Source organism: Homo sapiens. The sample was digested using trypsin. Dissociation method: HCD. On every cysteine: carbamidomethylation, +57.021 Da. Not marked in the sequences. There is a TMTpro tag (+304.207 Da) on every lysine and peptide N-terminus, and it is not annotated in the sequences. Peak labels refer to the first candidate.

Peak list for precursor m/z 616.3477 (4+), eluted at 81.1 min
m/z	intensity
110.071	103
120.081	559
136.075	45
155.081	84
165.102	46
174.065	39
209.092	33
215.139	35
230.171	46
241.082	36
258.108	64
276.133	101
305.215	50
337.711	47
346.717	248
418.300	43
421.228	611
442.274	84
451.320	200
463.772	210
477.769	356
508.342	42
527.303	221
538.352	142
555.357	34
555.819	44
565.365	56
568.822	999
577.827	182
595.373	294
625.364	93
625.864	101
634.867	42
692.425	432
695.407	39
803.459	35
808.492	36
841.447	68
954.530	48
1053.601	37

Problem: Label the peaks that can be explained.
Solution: 451.320 y1 +K; 538.352 y2 +S; 595.373 y3 +G; 692.425 y4 +P; 346.717 y4++; 442.274 b1 +H; 555.357 b2 +I; 841.447 b5 +GND; 421.228 b5++; 954.530 b6 +I; 477.769 b6++; 1053.601 b7 +V; 527.303 b7++; 577.827 b8++ +T; 337.711 y4-H2O++; 803.459 y5-H2O; 568.822 b8-H2O++; 625.364 b9-H2O++; 155.081 internal-PG; 215.139 internal-TI; 258.108 internal-QE; 276.133 internal-FQ; 110.071 imm H; 120.081 imm F; 305.215 cleaved tag; 625.864 b9-H2O++ iso1

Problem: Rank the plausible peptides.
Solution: HIGNDIVTIVFQEPGSK, 0.90

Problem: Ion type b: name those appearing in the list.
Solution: b1, b2, b5, b6, b7 and b8.